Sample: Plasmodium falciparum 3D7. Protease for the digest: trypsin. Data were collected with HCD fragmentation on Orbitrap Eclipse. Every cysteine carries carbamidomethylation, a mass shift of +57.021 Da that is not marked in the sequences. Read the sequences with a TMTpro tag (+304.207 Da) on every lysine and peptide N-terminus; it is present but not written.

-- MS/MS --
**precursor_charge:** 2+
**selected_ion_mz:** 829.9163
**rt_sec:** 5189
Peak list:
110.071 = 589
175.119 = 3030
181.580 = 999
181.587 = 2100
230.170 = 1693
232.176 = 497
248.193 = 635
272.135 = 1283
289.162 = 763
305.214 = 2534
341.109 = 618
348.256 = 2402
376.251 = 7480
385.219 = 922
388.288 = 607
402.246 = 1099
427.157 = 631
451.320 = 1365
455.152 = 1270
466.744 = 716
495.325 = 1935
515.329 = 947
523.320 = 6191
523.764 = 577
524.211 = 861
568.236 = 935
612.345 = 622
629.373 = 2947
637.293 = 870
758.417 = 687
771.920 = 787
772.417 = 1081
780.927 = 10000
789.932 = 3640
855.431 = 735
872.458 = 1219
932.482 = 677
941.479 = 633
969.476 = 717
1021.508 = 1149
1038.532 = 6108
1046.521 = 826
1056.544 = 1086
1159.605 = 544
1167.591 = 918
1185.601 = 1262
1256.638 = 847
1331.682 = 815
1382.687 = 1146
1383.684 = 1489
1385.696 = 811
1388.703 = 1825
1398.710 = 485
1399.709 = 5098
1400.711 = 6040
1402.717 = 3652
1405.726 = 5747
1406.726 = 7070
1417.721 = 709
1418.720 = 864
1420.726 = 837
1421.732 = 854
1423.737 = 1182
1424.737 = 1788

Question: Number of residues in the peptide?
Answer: Residue count: 11.

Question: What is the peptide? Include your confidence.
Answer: AFPS[Phospho]NENILNR - 0.99

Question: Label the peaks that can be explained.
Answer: precursor-H3PO4(2+) = 780.927; b1 = 376.251; b2 = 523.320; y9-H3PO4 = 1038.532; y1 = 175.119; y5 = 629.373; cleaved tag = 305.214; a1 = 348.256; a2 = 495.325; y2-NH3 = 272.135; y10-H3PO4 = 1185.601; y7 = 872.458; y3 = 402.246; y4 = 515.329; y3-NH3 = 385.219; b7-H3PO4 = 1046.521; y2 = 289.162; y7-NH3 = 855.431; y6 = 758.417; b6-H3PO4 = 932.482; y8-H3PO4 = 941.479; y5-NH3 = 612.345; b8-H3PO4 = 1159.605

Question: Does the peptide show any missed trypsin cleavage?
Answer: No missed cleavages.

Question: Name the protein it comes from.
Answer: phosphatidylinositol 3-kinase (PF3D7_0515300, Q8I3V5), residues 1746 to 1756.